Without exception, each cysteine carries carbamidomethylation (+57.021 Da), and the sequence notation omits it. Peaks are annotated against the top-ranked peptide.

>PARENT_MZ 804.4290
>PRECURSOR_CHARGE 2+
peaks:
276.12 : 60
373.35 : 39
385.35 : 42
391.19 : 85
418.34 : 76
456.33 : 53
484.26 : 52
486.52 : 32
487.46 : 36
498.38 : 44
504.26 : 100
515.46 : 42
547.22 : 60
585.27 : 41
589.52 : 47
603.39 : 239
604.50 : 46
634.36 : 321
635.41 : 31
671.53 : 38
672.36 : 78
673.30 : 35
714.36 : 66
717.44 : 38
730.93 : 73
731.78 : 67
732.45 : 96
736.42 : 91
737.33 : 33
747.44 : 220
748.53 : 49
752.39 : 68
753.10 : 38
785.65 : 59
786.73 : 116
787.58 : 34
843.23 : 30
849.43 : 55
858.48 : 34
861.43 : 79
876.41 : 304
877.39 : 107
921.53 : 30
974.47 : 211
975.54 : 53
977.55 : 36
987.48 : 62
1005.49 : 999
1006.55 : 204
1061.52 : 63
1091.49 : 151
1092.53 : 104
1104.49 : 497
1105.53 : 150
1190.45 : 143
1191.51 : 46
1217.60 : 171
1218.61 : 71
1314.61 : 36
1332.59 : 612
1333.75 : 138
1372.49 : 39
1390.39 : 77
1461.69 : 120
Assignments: 276.12 is b2, 391.19 is b3, 418.34 is y4, 504.26 is b4, 547.22 is y5, 585.27 is b5-H2O, 603.39 is b5, 604.50 is b5 M+1, 634.36 is y6, 635.41 is y6 M+1, 714.36 is b6-H2O, 730.93 is y13^2, 732.45 is b6, 747.44 is y7, 748.53 is y7 M+1, 858.48 is y8-H2O, 861.43 is b7, 876.41 is y8, 877.39 is y8 M+1, 974.47 is b8, 975.54 is b8 M+1, 987.48 is y9-H2O, 1005.49 is y9, 1006.55 is y9 M+1, 1061.52 is b9, 1104.49 is y10, 1105.53 is y10 M+1, 1190.45 is b10, 1191.51 is b10 M+1, 1217.60 is y11, 1218.61 is y11 M+1, 1314.61 is y12-H2O, 1332.59 is y12, 1333.75 is y12 M+1, 1461.69 is b13
Top hit: FKDLVEEISESLAK, probability 99%
Calculated monoisotopic mass: 1606.8454 Da; Precursor mass error: -1.2 ppm; Backbone bonds with an ion: 11 of 13; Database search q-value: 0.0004; Residues whose order the peaks leave open: S11-A13

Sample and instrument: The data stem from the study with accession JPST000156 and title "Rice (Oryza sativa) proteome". Sampled organism(s): Oryza sativa. Proteins were cut into peptides with trypsin. Data were collected on LTQ Orbitrap. Fragment m/z values are accurate only to about 0.5.